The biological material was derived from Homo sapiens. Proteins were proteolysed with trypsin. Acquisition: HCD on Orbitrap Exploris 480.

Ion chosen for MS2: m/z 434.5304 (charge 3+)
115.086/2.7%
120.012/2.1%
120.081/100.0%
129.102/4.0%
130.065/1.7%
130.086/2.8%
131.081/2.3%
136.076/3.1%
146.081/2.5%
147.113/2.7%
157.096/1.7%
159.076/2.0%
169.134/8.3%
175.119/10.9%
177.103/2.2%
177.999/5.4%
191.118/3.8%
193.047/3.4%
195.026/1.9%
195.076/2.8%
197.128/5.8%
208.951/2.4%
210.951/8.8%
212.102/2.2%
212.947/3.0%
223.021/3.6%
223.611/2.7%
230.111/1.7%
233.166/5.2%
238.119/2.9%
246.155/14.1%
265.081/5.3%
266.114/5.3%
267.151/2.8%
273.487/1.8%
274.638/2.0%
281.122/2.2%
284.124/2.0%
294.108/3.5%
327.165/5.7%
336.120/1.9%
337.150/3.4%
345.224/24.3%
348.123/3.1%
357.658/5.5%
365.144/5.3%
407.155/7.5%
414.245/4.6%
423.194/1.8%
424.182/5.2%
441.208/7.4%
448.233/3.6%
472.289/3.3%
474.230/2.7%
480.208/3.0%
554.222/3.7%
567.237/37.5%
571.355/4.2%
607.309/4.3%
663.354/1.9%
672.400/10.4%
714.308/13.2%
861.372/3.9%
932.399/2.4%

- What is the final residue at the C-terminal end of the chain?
  Arginine (R).

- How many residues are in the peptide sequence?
  The peptide is 11 residues long.

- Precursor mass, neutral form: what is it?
  By the relation M = (m/z − 1.00728) × 3, M is 1300.569 Da.

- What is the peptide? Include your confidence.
  NPSAAFFC(+119.00)VAR
Est. probability: 0.90
Other possibilities: none

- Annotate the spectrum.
  175.119 = y1, 246.155 = y2, 345.224 = y3, 567.237 = y4, 284.124 = y4^2, 714.308 = y5, 357.658 = y5^2, 861.372 = y6, 212.102 = b2, 441.208 = b5, 195.076 = b2-17, 281.122 = b3-18, 423.194 = b5-18, 424.182 = b5-17, 131.081 = internal SA-28, 159.076 = internal SA, 230.111 = internal SAA, 327.165 = internal PSAA, 474.230 = internal PSAAF, 120.081 = immonium F

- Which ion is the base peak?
  The ion immonium F accounts for m/z 120.081: the immonium ion of phenylalanine.